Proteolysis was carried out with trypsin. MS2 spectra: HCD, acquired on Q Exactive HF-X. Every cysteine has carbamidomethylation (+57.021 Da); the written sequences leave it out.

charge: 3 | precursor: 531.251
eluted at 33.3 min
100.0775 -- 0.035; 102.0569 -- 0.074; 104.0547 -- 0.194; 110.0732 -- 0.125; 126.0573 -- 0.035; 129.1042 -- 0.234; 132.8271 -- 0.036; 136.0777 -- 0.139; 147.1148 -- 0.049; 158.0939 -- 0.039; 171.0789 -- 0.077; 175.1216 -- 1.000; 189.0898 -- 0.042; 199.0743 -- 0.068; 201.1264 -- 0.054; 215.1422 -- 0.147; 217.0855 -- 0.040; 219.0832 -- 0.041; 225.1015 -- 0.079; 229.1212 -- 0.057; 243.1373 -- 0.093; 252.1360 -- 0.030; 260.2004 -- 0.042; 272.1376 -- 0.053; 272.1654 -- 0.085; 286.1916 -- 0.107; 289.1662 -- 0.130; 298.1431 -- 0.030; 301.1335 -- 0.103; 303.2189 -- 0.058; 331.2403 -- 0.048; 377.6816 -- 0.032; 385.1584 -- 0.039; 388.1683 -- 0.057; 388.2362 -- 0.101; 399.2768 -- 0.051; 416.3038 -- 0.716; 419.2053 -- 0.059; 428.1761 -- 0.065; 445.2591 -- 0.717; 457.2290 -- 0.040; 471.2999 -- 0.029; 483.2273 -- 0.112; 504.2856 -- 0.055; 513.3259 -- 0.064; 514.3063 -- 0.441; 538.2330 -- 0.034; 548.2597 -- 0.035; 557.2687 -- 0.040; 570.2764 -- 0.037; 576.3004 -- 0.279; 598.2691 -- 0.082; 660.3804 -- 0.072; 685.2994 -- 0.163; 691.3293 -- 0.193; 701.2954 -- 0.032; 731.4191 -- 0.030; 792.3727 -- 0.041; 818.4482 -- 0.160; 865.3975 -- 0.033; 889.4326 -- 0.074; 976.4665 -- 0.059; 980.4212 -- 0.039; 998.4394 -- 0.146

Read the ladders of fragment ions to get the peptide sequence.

The precursor m/z of 531.251 at charge 3+ translates to a neutral mass of 1590.731 Da.

With water plus a proton (19.018) as the starting point, the y ladder from the C-terminus reads:
y1 175.1216: +156.1038 = R
y2 289.1662: +114.0446 = N
y3 388.2362: +99.0700 = V
y4 445.2591: +57.0229 = G
y5 576.3004: +131.0413 = M
y6 691.3293: +115.0289 = D
y7 792.3727: +101.0434 = T
y8 889.4326: +97.0599 = P
y9 976.4665: +87.0339 = S
Mass difference, last y ion to MH+: 615.27 = an unread stretch

So far the sequence reads {615.27}SPTDMGVNR, with masses in place of the unread parts.

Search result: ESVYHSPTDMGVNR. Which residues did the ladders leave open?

ESVYH accounts for the 615.27 gap (calc. 615.265).
Whole peptide: calculated 1590.710 Da, measured 1590.731.

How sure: very strong, 99%
Fragment annotation: 175.12 -> y1; 445.26 -> y4; 576.30 -> y5; 104.05 -> M immonium; 691.33 -> y6; 685.30 -> b6-H2O; 998.44 -> b9-H2O; 136.08 -> Y immonium; 289.17 -> y2; 110.07 -> H immonium; 301.13 -> internal YH; 388.24 -> y3; 598.27 -> b5-H2O; 225.10 -> internal HS; 889.43 -> y8; 102.06 -> a1; 199.07 -> b2-H2O; 976.47 -> y9; 388.17 -> internal YHS; 272.14 -> y2-NH3; 189.09 -> a2; 792.37 -> y7; 217.09 -> b2; 557.27 -> y10++; 158.09 -> y1-NH3; 548.26 -> y10-H2O++; 298.14 -> b3-H2O